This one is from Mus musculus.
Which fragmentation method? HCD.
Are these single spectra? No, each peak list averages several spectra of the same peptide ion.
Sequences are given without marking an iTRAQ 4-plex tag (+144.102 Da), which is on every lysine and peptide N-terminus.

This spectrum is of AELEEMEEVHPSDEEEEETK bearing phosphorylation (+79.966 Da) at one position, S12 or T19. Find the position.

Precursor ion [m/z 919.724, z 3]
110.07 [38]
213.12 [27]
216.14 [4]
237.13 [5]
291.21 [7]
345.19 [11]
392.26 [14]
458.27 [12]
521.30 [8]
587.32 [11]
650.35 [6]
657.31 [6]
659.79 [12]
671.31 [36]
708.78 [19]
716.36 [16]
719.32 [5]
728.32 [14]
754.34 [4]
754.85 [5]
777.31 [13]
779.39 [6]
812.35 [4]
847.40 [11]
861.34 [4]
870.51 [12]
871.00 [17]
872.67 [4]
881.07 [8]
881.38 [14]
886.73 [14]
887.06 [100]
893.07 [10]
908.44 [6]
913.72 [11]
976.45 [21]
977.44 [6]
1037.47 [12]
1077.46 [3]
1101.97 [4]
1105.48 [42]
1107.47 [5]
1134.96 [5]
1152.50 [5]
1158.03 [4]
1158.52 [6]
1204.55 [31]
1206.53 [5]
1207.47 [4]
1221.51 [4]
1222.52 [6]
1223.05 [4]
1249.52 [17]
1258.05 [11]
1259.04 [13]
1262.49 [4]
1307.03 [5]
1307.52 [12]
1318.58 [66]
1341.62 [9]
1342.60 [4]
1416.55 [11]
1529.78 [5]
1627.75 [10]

A modification at S12 accounts for y2 at 392.26, y3 at 521.30 and y7 at 1037.47, whereas one at T19 does not. AELEEMEEVHPS[+79.9663]DEEEEETK, with S12 as the site.

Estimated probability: 99%
Fragment assignments: {"precursor-H3PO4+++": 887.06, "y10-H3PO4": 1318.58, "b8": 1105.48, "Imm-H": 110.07, "b10++": 671.31, "b9": 1204.55, "b7": 976.45, "y10++": 708.78, "b5": 716.36, "y11-H3PO4++": 728.32, "y2": 392.26, "y11++": 777.31, "b3": 458.27, "y10-H3PO4++": 659.79, "y7": 1037.47, "b6": 847.40, "b2": 345.19, "b4": 587.32, "y10": 1416.55, "precursor-H2O+++": 913.72, "b10": 1341.62, "y3": 521.30, "y1": 291.21, "y19-H3PO4++": 1222.52, "y4": 650.35, "y6": 908.44, "y5": 779.39, "internal-VH": 237.13, "b12-H3PO4++ 13C": 754.85, "y8": 1152.50, "b1": 216.14, "y9-H3PO4": 1221.51, "b12-H3PO4++": 754.34, "y19-H2O++": 1262.49, "b10 13C": 1342.60}